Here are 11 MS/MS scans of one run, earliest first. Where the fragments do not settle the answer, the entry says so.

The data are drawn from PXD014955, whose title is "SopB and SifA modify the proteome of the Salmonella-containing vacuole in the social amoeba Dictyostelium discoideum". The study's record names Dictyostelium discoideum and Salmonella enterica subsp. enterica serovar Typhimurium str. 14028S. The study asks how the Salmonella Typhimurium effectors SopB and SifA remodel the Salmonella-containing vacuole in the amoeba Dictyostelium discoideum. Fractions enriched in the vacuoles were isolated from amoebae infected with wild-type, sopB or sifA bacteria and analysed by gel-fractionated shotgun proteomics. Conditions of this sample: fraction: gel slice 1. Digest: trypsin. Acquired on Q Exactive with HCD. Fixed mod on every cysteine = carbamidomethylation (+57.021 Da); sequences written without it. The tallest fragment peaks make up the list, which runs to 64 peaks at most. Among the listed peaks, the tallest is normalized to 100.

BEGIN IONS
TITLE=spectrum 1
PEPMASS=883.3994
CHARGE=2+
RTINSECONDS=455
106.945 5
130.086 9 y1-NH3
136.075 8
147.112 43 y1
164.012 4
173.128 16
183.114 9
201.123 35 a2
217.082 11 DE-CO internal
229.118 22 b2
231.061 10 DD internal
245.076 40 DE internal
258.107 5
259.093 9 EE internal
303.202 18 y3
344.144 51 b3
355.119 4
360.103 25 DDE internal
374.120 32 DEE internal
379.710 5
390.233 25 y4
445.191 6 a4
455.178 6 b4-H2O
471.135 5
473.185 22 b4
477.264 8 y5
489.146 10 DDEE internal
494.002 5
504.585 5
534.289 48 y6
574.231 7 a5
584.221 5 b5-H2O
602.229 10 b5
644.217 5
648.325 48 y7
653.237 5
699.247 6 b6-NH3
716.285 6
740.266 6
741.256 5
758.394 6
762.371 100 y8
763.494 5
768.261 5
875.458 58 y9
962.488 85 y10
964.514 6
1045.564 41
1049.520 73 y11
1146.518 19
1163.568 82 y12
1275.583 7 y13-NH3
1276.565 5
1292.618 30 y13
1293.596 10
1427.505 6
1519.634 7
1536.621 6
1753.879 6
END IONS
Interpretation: LDDEENSSINNGSSGVK picked at isotope +1
Conf.: near certain
Modifications: none
From protein: Phospholipid-transporting ATPase (atp9b, Q55E09)
Order not fixed by the main ion series: L1-D2, G15-V16

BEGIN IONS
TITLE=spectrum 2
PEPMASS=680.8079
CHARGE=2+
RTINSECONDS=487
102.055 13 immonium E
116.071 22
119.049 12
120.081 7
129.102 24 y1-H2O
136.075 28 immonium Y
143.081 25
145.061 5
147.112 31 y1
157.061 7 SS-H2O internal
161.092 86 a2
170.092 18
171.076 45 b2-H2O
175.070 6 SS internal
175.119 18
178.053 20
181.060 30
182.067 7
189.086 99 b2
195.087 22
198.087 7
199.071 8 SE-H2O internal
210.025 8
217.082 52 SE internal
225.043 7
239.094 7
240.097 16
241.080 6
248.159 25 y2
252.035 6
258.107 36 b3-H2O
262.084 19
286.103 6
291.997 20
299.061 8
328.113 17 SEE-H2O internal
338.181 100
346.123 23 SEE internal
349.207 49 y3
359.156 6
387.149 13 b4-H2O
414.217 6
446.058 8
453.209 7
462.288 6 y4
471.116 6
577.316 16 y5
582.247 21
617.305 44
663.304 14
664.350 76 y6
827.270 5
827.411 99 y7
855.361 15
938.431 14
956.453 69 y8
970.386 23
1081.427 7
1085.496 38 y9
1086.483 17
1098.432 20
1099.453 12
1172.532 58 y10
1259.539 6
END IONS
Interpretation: TSSEEYSS(+27.99)ITTK
Conf.: very likely
Modifications: formylation on S8
From protein: GPR180/TMEM145 transmembrane domain-containing protein (DDB_G0291340, Q54EU0)
Order not fixed by the main ion series: T1-S2

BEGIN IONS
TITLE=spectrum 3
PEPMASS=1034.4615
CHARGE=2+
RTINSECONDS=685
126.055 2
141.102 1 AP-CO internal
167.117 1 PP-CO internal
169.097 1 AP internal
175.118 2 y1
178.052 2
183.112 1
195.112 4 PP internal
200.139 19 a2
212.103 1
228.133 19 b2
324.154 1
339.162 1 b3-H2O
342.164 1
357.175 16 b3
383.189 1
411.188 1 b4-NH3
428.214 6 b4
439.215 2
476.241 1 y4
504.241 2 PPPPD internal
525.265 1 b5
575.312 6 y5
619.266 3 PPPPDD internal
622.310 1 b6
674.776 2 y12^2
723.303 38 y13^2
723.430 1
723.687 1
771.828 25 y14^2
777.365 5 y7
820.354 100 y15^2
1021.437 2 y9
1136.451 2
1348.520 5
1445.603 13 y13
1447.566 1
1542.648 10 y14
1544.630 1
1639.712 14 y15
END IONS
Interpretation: NIEAPPPPDDEDSDVTAER picked at isotope +1
Conf.: near certain
Modifications: none
From protein: ABC transporter A family member 2 (abcA2, Q8T6J5)
Order not fixed by the main ion series: N1-I2, P8-D10, E11-D12, S13-D14, T16-E18

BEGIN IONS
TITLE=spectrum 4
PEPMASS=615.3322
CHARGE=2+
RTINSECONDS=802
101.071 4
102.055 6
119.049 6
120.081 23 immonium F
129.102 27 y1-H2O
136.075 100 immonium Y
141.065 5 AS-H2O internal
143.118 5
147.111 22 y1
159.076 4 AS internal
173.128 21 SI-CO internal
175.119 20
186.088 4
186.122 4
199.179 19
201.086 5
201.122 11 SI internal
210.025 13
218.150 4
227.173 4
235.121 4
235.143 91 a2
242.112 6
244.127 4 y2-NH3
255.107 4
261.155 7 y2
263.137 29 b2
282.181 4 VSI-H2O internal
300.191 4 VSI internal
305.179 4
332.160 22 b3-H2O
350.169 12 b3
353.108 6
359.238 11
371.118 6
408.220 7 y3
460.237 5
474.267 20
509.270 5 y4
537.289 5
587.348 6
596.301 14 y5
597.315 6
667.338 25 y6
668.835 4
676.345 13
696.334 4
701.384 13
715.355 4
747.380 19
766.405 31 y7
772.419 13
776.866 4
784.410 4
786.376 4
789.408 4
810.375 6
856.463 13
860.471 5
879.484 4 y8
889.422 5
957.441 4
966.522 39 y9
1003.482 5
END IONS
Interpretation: YVSIVASTFNK picked at isotope +1
Conf.: near certain
Modifications: none
From protein: WD40 repeat-containing protein (wdr36, Q550V0)
Order not fixed by the main ion series: Y1-V2

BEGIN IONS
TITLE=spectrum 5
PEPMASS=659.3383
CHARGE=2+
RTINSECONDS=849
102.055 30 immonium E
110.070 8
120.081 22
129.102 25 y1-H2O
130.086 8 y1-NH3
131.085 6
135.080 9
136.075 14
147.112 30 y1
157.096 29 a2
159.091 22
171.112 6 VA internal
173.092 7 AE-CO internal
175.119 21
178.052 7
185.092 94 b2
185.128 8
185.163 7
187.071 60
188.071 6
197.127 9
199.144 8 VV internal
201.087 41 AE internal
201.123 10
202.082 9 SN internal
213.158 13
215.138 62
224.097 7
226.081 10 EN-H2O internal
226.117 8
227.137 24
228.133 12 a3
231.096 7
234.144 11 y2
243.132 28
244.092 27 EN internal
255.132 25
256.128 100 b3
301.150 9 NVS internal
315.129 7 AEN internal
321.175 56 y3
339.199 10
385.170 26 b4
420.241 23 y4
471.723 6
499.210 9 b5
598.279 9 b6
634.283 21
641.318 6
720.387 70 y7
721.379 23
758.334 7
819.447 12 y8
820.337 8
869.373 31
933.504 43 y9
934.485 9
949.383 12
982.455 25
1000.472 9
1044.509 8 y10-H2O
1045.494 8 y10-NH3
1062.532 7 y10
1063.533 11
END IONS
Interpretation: (+27.99)-GVAENVSNVVSSK
Conf.: very likely
Modifications: formylation on the N-terminus
From protein: Reticulon-like protein (rtnlc, Q54CA6)
Order not fixed by the main ion series: G1-V2, S7-V9

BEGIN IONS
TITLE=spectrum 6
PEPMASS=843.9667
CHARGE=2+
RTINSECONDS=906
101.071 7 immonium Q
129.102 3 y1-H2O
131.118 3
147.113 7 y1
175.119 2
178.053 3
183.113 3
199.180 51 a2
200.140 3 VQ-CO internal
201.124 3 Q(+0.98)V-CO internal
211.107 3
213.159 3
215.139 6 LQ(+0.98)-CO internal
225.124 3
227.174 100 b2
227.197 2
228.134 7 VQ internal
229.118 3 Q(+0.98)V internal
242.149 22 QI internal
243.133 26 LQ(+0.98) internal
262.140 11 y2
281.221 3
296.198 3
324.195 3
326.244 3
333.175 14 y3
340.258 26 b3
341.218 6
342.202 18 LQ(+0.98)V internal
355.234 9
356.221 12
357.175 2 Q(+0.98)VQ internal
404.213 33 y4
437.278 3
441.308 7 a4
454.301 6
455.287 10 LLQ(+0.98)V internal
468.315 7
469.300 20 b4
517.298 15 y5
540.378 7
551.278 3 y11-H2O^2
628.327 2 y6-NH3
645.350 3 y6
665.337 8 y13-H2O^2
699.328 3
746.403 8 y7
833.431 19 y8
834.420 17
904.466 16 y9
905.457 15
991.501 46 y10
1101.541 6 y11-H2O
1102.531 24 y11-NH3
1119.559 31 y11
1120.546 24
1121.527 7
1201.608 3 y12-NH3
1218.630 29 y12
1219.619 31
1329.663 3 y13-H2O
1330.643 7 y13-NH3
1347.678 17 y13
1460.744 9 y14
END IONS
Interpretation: LLLQ(+0.98)VQSASTQIAADK
Conf.: very likely
Other possibilities: LLLQVQ(+0.98)SASTQIAADK (long shot)
Localization is not certain.
Modifications: deamidation on Q4
From protein: Mitochondrial substrate carrier family protein ancA (ancA, O97470)
Order not fixed by the main ion series: none

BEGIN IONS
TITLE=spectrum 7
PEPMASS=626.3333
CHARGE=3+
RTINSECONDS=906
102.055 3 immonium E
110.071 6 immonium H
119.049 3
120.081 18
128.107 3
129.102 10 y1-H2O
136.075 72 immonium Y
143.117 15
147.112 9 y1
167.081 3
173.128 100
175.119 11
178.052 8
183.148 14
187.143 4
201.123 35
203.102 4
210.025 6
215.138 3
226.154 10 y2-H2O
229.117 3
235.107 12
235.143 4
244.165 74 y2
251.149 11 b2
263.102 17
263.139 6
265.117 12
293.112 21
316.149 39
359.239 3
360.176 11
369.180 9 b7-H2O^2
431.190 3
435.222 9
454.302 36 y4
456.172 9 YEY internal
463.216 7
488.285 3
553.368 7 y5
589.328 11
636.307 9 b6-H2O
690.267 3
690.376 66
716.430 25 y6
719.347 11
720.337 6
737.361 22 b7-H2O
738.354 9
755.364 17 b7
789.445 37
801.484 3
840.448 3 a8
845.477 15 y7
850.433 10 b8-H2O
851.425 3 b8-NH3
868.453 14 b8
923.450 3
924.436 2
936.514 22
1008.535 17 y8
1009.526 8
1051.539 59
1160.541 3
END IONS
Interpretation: LHSNTTTIYEYVPIPK picked at isotope +1
Conf.: near certain
Modifications: none
From protein: J domain-containing protein (dnajc13, Q54LZ3)
Order not fixed by the main ion series: L1-H2, S3-T7, P13-I14

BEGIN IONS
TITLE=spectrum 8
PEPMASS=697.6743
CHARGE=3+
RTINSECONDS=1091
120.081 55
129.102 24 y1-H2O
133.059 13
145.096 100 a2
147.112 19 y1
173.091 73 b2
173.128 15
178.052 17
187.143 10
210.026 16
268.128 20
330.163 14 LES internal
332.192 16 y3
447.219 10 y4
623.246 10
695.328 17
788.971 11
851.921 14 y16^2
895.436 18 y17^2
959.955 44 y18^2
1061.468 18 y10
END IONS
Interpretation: TAESALESLKDEIDAAN(+0.98)NAK
Conf.: likely
Other possibilities: TAESALESLKDEIDAANN(+0.98)AK (long shot)
Localization is not certain.
From protein: Myosin-2 heavy chain (mhcA, P08799)

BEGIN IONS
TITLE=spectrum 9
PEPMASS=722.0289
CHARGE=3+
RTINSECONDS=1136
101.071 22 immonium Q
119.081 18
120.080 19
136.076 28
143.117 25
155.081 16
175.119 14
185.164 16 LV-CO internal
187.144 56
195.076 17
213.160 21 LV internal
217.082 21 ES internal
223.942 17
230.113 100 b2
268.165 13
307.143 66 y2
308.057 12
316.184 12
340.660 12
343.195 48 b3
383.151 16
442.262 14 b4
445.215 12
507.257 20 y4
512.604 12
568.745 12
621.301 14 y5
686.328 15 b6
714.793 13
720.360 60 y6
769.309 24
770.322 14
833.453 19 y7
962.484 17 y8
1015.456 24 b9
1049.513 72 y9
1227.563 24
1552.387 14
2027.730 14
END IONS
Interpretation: TQLVDESQNVSEIVNSICK picked at isotope +1
Conf.: near certain
Modifications: only the fixed ones
From protein: Talin-A (talA, P0CE95)
Order not fixed by the main ion series: T1-Q2, D5-E6, S7-N9, S16-I17, C18-K19

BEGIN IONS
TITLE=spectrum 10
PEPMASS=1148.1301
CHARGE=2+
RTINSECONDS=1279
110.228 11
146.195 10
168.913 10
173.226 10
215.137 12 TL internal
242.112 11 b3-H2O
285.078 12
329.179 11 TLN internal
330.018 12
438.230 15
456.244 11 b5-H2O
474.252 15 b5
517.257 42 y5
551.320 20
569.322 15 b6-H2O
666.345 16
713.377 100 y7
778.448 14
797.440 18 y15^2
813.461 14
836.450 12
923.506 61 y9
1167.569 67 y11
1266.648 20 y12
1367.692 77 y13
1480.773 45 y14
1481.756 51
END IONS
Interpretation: TGTLTLNILTVDEPLPVGDTPK picked at isotope +1
Conf.: very likely
Modifications: none
From protein: Probable plasma membrane ATPase (patB, P54679)
Order not fixed by the main ion series: T1-T5, L6-N7, D12-E13, P14-L15, P16-V17, G18-K22

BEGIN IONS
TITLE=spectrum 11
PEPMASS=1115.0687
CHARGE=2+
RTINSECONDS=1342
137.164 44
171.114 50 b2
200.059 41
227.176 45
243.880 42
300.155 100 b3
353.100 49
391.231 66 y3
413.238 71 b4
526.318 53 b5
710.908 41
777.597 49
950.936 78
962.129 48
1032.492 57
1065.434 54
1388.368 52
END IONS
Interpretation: LGEILQGDSAVLSDYQFPFK picked at isotope +2
Conf.: likely